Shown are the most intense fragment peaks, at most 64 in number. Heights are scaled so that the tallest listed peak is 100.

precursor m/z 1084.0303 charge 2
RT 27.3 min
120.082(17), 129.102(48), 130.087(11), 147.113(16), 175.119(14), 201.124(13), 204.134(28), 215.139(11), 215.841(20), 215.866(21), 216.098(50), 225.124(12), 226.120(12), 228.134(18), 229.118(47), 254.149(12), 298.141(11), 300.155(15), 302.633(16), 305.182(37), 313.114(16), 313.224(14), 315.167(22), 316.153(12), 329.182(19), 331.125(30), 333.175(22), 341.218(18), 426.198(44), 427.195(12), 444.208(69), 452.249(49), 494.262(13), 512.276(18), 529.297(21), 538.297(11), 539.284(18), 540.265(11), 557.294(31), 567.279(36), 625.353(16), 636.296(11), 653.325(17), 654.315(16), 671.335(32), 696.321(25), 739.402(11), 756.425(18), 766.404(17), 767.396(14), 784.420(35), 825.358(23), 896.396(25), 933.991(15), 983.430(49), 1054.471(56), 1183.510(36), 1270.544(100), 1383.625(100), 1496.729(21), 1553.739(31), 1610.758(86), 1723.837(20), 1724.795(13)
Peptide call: LDSQLGGILSEASAEEDFTGK
Conf.: 99%
Runners-up: none close
PTMs: none; Chemical formula: C92H147N23O37; Theoretical neutral mass: 2166.0328 Da; Mass error: +6.1 ppm; Source protein: Cytosol aminopeptidase domain-containing protein (LOC112272028, I1IDF4); Organism: Brachypodium distachyon; Residues the ladder does not order: L1-D2
Peak assignments: y12 at 1270.544, y13 at 1383.625, y16 at 1610.758, b4 at 444.208, y10 at 1054.471, internal SQ at 216.098, y9 at 983.430, y4 at 452.249, y1-H2O at 129.102, b2 at 229.118, b4-H2O at 426.198, y3 at 305.182, y11 at 1183.510, y5 at 567.279, b8 at 784.420, b7 at 671.335, b5 at 557.294, y15 at 1553.739, internal DSQ at 331.125, y2 at 204.134, y6 at 696.321, y8 at 896.396, y7 at 825.358, a5 at 529.297, y17 at 1723.837, internal SQL at 329.182, internal LGG at 228.134, b5-H2O at 539.284, internal LGGI at 341.218, a8 at 756.425, b7-H2O at 653.325, b8-H2O at 766.404, imm F at 120.082, internal DSQ-H2O at 313.114, y1 at 147.113, b7-NH3 at 654.315, b8-NH3 at 767.396, a2 at 201.124, b3 at 316.153, y1-NH3 at 130.087, b5-NH3 at 540.265, b3-H2O at 298.141

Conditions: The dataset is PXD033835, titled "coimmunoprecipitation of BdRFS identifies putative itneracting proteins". Organism of origin: Brachypodium distachyon. Recorded for this sample: material: leaf; health: healthy; extract: co-immunoprecipitation eluate, in-gel trypsin digest. Digested with trypsin. Peptides were fragmented with HCD and the spectra were recorded on Q Exactive HF.